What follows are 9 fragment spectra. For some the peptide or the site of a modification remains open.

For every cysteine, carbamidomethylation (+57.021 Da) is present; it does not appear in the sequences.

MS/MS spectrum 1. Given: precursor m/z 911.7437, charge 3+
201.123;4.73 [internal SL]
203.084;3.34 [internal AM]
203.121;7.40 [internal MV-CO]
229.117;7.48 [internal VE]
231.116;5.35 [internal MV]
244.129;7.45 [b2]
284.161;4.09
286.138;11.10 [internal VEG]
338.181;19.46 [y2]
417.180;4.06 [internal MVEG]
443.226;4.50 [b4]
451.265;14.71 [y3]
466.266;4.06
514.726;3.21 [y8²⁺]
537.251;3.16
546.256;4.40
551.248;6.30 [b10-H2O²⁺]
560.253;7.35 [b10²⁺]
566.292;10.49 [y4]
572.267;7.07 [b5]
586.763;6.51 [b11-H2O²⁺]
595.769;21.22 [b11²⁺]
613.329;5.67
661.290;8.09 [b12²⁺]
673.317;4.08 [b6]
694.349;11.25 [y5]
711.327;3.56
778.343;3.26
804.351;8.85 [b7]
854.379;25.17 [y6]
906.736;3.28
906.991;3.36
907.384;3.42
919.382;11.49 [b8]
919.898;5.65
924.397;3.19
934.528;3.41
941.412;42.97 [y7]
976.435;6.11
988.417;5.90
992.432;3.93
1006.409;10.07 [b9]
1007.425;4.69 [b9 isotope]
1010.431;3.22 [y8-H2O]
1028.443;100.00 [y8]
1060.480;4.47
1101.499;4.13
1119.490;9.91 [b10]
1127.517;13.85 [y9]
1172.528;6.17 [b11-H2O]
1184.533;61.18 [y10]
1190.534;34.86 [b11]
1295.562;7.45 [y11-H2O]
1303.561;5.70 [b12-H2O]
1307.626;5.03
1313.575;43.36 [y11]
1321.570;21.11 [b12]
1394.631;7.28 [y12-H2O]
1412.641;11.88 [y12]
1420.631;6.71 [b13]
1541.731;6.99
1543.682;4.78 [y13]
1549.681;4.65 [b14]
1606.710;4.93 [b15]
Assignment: DKAQETMDSLAMVEGVSSCQDLYR, probability 99%
Elemental formula: C111H181N31O43S3 | Calculated mass: 2732.2092 Da | Error: +0.0 ppm

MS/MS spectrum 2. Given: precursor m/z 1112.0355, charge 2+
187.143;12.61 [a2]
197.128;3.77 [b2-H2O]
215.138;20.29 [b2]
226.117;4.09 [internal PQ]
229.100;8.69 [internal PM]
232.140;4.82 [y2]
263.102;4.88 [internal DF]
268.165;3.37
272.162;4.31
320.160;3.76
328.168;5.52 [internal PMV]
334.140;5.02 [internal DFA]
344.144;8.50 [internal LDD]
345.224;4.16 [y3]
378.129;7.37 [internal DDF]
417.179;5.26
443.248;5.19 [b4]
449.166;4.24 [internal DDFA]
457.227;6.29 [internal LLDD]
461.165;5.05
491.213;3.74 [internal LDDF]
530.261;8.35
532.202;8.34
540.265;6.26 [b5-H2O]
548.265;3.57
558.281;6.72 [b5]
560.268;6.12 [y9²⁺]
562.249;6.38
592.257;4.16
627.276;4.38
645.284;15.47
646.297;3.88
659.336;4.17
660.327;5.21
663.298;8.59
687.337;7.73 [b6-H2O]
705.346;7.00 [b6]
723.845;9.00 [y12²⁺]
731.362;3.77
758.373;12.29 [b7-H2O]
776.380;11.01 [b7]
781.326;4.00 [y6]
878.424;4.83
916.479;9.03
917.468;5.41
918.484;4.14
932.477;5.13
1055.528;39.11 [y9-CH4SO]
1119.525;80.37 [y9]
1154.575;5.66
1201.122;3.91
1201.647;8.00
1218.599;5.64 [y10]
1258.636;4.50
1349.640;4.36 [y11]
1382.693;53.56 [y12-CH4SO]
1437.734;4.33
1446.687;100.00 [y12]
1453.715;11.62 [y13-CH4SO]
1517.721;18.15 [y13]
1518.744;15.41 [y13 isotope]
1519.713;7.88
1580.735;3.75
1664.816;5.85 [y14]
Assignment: TLLDDFAPMVPQLCEM[Oxidation]LGR picked at isotope +1, probability 99%
Elemental formula: C96H156N24O30S3 | Calculated mass: 2221.0581 Da

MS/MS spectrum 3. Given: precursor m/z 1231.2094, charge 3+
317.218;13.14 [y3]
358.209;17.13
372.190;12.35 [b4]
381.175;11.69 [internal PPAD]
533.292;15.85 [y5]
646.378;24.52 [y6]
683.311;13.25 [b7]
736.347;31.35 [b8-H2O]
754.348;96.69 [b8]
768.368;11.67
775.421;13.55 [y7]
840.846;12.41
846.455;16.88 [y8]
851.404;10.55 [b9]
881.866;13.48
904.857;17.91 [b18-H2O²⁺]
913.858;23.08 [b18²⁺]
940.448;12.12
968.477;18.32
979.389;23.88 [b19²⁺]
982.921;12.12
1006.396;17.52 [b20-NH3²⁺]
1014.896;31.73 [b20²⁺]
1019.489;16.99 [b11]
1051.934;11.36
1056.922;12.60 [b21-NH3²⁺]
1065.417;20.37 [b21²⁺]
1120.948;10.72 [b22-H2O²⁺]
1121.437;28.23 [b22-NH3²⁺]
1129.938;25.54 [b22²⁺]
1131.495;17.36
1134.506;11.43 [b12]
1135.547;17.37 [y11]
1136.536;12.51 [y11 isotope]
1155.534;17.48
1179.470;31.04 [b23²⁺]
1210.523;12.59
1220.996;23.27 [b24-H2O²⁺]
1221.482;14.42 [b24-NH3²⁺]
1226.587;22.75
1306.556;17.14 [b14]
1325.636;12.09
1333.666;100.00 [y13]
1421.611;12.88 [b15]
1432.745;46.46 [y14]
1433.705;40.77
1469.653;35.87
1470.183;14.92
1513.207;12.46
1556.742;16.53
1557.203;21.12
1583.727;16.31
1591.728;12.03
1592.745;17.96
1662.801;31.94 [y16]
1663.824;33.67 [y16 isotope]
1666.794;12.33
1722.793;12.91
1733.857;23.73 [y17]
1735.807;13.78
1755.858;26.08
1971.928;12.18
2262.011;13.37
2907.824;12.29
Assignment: KGADHSSAPPADGDDEEM[Oxidation]MATEVTPSAMAELTDLGK picked at isotope +1, probability 90% or KGADHSSAPPADGDDEEMM[Oxidation]ATEVTPSAMAELTDLGK picked at isotope +1, probability 10%
Same sequence; the site is what is uncertain.
Elemental formula: C150H240N40O62S3 | Calculated mass: 3689.6019 Da

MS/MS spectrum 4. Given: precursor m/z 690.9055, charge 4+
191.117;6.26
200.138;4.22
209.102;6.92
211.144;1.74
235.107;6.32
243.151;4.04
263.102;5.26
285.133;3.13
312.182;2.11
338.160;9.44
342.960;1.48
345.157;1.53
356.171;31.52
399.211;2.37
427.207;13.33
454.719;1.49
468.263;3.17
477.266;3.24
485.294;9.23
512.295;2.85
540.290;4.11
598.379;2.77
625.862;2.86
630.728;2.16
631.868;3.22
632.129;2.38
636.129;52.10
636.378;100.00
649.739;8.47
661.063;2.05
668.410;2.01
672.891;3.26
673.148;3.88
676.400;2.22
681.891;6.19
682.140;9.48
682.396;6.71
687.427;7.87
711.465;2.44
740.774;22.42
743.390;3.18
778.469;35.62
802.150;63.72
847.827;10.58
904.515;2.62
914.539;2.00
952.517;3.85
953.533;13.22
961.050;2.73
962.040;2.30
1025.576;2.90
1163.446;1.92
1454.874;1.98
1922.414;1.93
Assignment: no reliable match

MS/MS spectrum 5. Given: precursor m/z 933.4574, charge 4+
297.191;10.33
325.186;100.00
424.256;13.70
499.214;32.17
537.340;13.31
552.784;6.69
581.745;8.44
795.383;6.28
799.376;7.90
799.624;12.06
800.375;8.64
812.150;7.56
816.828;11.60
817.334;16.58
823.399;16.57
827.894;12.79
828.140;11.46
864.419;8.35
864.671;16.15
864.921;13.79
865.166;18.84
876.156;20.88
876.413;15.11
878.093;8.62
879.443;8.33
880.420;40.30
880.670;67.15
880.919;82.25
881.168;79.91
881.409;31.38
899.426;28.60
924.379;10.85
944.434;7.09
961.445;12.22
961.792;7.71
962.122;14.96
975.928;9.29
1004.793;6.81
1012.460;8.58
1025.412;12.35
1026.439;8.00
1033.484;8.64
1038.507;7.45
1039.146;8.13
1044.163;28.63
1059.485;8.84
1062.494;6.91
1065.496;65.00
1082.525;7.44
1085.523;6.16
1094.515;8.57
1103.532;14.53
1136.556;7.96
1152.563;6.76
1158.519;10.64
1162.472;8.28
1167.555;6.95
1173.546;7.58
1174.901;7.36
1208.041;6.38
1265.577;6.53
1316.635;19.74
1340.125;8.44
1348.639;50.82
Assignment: none found

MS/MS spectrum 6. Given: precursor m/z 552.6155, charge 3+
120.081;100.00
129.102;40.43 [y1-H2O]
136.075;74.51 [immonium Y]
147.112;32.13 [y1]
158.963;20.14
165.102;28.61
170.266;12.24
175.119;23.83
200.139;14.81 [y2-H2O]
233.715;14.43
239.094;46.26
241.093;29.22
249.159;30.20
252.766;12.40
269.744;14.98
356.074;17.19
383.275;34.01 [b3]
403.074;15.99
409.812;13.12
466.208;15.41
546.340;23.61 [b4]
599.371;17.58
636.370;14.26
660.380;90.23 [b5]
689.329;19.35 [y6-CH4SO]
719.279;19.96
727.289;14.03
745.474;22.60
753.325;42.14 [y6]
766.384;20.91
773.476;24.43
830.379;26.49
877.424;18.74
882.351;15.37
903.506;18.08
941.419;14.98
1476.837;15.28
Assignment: RLLYNLEMEQM[Oxidation]AK picked at isotope +1, probability 65% or RLLYNLEM[Oxidation]EQMAK picked at isotope +1, probability 30%
Same sequence; the site is what is uncertain.

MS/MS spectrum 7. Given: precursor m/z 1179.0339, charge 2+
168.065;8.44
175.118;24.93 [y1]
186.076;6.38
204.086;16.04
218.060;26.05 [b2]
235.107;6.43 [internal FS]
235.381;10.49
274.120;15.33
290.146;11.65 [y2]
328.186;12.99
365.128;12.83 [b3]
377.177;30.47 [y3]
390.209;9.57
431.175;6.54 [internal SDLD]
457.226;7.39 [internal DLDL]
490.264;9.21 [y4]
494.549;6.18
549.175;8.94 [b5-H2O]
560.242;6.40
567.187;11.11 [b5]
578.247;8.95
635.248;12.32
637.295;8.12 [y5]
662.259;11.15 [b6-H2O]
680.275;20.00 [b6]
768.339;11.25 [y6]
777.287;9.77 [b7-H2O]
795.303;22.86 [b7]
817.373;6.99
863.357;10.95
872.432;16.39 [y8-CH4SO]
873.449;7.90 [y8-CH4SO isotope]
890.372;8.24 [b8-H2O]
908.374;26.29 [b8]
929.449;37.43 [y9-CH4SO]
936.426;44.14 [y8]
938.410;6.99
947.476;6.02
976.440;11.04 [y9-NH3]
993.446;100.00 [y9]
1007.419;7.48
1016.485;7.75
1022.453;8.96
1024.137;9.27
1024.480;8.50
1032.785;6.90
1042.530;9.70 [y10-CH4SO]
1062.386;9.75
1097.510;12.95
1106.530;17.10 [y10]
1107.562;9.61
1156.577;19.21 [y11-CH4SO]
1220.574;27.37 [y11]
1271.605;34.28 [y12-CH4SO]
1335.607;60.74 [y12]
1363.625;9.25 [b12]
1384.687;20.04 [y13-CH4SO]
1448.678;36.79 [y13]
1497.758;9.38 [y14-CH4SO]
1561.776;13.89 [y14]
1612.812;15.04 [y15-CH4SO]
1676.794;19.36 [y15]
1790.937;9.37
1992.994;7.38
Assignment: GCFSDLDLIDNLGPAMM[Oxidation]LSDR picked at isotope +1, probability 90% or GCFSDLDLIDNLGPAM[Oxidation]MLSDR picked at isotope +1, probability 5%
Same sequence; the site is what is uncertain.
Elemental formula: C98H158N26O35S3 | Calculated mass: 2355.0545 Da

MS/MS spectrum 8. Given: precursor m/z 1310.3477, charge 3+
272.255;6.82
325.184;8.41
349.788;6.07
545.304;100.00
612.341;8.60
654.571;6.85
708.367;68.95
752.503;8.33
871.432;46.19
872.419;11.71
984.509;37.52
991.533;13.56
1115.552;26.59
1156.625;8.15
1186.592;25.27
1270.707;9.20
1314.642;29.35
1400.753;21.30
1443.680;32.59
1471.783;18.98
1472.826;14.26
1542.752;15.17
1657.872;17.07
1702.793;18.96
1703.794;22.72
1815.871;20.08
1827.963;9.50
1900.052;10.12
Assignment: unknown

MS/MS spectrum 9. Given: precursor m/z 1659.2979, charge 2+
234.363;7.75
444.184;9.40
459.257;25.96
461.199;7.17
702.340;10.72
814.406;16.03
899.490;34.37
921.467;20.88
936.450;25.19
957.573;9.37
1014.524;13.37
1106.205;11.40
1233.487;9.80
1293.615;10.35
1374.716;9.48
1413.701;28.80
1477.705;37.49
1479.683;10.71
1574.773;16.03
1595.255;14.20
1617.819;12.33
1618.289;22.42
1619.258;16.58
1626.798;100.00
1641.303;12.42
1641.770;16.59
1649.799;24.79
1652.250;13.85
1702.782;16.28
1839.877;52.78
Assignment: no reliable match

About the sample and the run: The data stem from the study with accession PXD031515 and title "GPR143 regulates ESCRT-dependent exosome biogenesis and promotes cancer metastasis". Sample from Homo sapiens. Data acquired on Q Exactive.